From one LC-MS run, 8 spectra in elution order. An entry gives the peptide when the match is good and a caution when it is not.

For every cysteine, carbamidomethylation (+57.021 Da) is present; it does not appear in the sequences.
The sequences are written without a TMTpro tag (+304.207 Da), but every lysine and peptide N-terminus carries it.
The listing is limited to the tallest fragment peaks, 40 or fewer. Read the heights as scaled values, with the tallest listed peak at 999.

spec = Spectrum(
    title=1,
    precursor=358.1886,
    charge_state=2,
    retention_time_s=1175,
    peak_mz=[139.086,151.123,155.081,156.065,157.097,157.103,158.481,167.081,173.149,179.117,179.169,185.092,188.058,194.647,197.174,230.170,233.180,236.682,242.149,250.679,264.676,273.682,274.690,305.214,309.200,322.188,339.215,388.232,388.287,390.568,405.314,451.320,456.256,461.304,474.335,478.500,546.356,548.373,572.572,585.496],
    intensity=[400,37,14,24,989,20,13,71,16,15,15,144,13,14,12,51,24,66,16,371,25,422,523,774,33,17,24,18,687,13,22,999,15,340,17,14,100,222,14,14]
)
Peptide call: unassigned

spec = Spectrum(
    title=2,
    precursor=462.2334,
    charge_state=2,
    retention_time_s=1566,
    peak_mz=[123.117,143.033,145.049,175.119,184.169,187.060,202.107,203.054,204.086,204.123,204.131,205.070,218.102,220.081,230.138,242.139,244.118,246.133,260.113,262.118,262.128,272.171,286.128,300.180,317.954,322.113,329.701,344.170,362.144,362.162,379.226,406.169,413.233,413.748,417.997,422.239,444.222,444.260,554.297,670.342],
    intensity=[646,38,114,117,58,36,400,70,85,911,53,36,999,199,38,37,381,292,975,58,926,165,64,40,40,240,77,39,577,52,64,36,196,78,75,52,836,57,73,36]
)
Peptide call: unassigned

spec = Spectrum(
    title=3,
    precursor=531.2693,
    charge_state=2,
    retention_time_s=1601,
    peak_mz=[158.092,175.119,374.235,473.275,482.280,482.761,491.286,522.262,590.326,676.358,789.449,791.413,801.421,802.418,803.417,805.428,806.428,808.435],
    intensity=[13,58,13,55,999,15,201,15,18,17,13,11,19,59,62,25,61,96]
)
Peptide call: S[Phospho]SSGALR, probability 85%
Backbone bonds with an ion: 2 of 6
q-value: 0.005
Taxon: Homo sapiens
Annotated peaks:
y1 +R	175.119
y6	590.326
y1-NH3	158.092
b5-H3PO4	676.358
b6-H3PO4	789.449
precursor-H3PO4++	482.280
precursor-H2O++	522.262

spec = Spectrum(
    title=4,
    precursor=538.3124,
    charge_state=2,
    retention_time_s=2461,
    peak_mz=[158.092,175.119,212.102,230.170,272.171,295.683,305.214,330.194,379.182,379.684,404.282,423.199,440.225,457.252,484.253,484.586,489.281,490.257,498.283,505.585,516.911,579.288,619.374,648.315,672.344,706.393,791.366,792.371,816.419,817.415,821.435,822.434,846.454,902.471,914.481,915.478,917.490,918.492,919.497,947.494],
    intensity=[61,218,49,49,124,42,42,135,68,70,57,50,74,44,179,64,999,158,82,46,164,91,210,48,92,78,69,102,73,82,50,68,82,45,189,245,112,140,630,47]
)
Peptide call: unknown

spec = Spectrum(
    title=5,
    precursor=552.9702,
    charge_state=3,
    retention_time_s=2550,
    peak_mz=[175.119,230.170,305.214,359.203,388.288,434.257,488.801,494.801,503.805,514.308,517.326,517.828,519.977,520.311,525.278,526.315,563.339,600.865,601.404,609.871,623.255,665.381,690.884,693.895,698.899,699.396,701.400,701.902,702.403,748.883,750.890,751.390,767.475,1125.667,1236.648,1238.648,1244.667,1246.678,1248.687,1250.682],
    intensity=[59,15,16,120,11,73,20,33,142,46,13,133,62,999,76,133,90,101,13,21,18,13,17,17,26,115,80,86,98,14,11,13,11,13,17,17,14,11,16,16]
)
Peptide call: EPAKPS[Phospho]PSR, probability 65%
Annotated peaks:
y1 +R	175.119
y3 +PS	359.203
y5 +PS[Phospho]	623.255
b1 +E	434.257
b4++ +PAK	517.828
y5-H3PO4	525.278
y8-H3PO4	1125.667
y8-H3PO4++	563.339
b6-H3PO4++	600.865
precursor-H3PO4+++	520.311
internal-PAK	601.404
tag ion	305.214

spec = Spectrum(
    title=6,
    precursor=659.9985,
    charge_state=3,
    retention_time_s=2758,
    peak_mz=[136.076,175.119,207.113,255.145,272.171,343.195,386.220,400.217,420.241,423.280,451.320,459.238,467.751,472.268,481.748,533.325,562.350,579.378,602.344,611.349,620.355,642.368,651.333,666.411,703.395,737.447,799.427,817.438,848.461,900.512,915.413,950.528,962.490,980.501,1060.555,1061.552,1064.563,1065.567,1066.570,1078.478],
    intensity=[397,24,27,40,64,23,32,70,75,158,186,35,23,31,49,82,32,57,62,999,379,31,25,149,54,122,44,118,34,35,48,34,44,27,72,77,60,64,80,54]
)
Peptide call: DIS[Phospho]TNYYASQK, probability 50% / DIST[Phospho]NYYASQK, probability 45%
The fragments leave the site open.
Taxon: Homo sapiens
Annotated peaks, assuming the first:
y1 +K	451.320
y2 +Q	579.378
y3 +S	666.411
y4 +A	737.447
y5 +Y	900.512
b1 +D	420.241
b2 +I	533.325
b5 +S[Phospho]TN	915.413
b6 +Y	1078.478
y2-NH3	562.350
b3-H3PO4	602.344
b4-H3PO4	703.395
b5-H3PO4	817.438
b6-H3PO4	980.501
Imm-Y	136.076

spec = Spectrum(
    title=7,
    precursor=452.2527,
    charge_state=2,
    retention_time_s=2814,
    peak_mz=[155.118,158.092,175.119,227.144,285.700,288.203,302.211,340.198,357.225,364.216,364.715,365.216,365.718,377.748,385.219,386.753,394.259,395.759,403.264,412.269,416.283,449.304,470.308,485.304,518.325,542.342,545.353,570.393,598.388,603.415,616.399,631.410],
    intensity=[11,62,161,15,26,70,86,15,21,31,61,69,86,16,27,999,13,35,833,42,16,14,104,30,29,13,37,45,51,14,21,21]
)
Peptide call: unidentified

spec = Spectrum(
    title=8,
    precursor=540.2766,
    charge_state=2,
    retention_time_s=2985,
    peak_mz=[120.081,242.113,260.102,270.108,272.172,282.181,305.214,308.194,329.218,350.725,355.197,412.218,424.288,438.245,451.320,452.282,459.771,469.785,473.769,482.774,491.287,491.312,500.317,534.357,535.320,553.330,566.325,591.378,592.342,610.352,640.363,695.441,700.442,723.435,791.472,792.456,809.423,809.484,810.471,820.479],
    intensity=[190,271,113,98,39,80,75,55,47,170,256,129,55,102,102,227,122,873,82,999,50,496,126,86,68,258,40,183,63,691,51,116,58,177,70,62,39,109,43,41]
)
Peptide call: no confident match

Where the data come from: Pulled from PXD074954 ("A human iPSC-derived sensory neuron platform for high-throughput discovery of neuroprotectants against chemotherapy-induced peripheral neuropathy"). The sample was prepared from Homo sapiens. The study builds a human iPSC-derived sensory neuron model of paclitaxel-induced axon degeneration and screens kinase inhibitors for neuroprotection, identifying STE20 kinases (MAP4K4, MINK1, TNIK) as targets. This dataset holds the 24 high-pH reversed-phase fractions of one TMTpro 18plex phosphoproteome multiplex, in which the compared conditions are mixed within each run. Proteolysis was carried out with trypsin. Tandem mass spectra were obtained on Orbitrap Ascend by means of HCD fragmentation.